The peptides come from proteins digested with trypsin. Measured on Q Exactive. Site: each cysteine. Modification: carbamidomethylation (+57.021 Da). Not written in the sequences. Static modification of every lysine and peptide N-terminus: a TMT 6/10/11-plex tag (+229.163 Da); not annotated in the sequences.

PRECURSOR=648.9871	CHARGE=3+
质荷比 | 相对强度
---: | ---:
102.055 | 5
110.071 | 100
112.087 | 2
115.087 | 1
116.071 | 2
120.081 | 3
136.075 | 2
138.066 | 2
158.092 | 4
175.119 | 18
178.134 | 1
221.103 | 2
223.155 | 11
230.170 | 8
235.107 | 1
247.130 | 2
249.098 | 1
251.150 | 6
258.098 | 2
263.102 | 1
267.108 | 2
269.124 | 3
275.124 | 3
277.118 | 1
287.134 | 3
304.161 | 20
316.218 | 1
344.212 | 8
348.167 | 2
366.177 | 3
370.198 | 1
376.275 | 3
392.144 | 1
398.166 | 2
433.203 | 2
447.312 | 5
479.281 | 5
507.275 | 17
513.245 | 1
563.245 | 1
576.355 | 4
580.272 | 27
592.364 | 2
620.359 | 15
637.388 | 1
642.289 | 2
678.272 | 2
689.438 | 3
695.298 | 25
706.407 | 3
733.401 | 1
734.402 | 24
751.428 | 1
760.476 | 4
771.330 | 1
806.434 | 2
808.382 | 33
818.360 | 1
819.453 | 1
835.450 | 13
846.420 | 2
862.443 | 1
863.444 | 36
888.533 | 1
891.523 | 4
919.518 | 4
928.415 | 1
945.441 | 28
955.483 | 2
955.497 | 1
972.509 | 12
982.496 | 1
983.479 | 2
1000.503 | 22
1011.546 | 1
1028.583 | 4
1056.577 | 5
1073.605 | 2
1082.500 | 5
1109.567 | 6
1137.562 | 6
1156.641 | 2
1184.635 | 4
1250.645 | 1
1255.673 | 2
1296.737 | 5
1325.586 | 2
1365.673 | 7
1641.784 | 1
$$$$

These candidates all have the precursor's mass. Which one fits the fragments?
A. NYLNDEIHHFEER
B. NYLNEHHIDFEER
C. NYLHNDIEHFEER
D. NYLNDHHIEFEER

Answer: B, NYLNEHHIDFEER. b and y ions with a match: 11 for A, 19 for B, 10 for C and 11 for D.

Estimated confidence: 99%
Identified fragments: imm. H (110.071); b5 (863.444); y6 (808.382); y7 (945.441); y4 (580.272); y5 (695.298); b4 (734.402); b6 (1000.503); y2 (304.161); y1 (175.119); b2 (507.275); b3 (620.359); a5 (835.450); a6 (972.509); internal-HI-CO (223.155); b1 (344.212); tag ion (230.170); b9 (1365.673); b7 (1137.562); a7 (1109.567); internal-HI (251.150); y8 (1082.500); a2 (479.281); imm. E (102.055); y1-NH3 (158.092); internal-HH (275.124); imm. F (120.081); internal-HID (366.177); y2-NH3 (287.134); a4 (706.407); a3 (592.364); imm. R-NH3 (112.087); imm. Y (136.075); internal-HH-CO (247.130); y5-NH3 (678.272); b5-NH3 (846.420); y3 (433.203); y10 (1325.586); internal-EH (267.108); b6-NH3 (983.479); y7-NH3 (928.415); b6-H2O (982.496); internal-DF-CO (235.107); internal-FE (277.118); internal-DF (263.102); y4-NH3 (563.245); internal-EH-H2O (249.098); b8 (1250.645); b11 (1641.784); internal-HIDF (513.245); internal-DFE (392.144); a1 (316.218)